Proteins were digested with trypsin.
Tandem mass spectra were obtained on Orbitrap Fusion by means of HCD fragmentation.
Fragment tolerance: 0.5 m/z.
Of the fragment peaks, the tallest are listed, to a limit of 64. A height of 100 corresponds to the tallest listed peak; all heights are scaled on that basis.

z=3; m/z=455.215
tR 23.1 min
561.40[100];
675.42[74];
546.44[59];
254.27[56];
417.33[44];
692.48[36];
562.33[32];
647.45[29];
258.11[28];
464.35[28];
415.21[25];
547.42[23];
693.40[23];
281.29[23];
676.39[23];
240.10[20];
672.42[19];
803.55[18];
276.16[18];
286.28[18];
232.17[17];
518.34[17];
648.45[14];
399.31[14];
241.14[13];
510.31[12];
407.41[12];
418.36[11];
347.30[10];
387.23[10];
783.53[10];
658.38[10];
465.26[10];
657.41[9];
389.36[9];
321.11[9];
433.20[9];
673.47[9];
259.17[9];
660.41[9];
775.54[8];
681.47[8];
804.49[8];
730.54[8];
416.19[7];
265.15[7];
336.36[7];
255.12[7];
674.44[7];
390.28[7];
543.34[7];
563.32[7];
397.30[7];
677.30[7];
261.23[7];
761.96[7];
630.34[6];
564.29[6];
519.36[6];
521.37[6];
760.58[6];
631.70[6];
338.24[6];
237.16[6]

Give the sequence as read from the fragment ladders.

With m/z 455.215 and charge 3+, the precursor has a neutral mass of 1362.623 Da.

With water plus a proton (19.018) as the starting point, the y ladder from the C-terminus reads:
y2 276.16: +257.14 = a gap, perhaps A + W, or E + K/Q, or R + T
y3 407.41: +131.25 = M
y4 464.35: +56.94 = G
y5 561.40: +97.05 = P
Mass difference, last y ion to MH+: 802.23 = an open gap

b ions, from the N-terminus, starting at a proton (1.007):
b2 254.27: +253.26 = a gap, perhaps P + R
b3 417.33: +163.06 = Y
b4 546.44: +129.11 = E
b5 675.42: +128.98 = E
b6 803.55: +128.13 = K/Q

From these steps alone: [253.26]YEE(K/Q)PGM[257.14].

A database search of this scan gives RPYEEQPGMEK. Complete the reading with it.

The gap of 253.26 is RP, calculated 253.154.
The gap of 257.14 is EK, calculated 257.138.
The whole peptide comes to 1362.624 Da, against 1362.623 measured.

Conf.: confident
Assigned peaks:
276.16  y2
407.41  y3
464.35  y4
561.40  y5
281.29  y5++
254.27  b2
417.33  b3
546.44  b4
675.42  b5
338.24  b5++
803.55  b6
543.34  y5-H2O
672.42  y6-NH3
336.36  y6-H2O++
237.16  b2-NH3
399.31  b3-H2O
657.41  b5-H2O
389.36  a3
518.34  a4
418.36  b3 iso1
465.26  y4 iso1
547.42  b4 iso1
562.33  y5 iso1
673.47  y6-NH3 iso1
676.39  b5 iso1
804.49  b6 iso1